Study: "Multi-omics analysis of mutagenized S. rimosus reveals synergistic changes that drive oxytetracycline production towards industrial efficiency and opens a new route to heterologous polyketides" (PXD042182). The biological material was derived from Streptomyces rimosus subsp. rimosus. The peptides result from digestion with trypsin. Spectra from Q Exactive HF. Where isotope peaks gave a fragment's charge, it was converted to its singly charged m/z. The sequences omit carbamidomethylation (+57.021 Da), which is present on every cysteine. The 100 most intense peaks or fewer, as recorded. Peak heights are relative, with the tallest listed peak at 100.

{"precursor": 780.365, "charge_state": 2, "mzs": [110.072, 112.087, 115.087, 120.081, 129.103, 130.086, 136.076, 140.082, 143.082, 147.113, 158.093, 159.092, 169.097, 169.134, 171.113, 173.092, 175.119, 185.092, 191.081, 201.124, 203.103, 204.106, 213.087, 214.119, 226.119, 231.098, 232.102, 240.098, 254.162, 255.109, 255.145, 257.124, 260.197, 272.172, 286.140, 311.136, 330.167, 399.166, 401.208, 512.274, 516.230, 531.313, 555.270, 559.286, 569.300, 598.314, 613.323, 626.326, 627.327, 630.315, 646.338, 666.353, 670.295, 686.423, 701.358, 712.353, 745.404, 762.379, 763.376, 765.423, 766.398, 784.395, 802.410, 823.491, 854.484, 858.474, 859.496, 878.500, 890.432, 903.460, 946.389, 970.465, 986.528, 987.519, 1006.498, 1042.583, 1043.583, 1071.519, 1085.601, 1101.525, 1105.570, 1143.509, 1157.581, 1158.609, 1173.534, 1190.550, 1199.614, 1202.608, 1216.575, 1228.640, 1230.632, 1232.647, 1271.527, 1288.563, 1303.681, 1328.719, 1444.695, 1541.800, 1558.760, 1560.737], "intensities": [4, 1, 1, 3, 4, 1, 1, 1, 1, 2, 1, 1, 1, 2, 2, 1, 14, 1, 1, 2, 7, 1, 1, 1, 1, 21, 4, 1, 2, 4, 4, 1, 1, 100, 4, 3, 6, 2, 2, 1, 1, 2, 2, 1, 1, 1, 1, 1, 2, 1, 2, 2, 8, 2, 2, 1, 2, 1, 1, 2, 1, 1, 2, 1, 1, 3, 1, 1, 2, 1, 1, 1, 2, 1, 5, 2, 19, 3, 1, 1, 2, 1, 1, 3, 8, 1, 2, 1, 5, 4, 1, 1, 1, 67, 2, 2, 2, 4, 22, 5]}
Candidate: DRPWDFEVAGDPR [0.99]
Modifications: none; Bond coverage: 6 of 12; Protein match: glycerophosphodiester phosphodiesterase (glpQ3, A0ABY3ZBL2); Residues: 255-267; Precursor neutral mass: 1558.715 Da
Identified fragments:
* 112.087 = R-NH3 immonium
* 120.081 = F immonium
* 158.093 = y1-NH3
* 159.092 = W immonium
* 171.113 = int VA
* 175.119 = y1
* 185.092 = int DP-CO
* 213.087 = int DP
* 254.162 = y2-H2O
* 255.109 = b2-NH3
* 255.145 = y2-NH3
* 272.172 = y2
* 399.166 = int PWD
* 555.270 = b4
* 670.295 = b5
* 890.432 = y8
* 1173.534 = b10
* 1271.527 = b11-NH3
* 1288.563 = b11
* 1444.695 = y12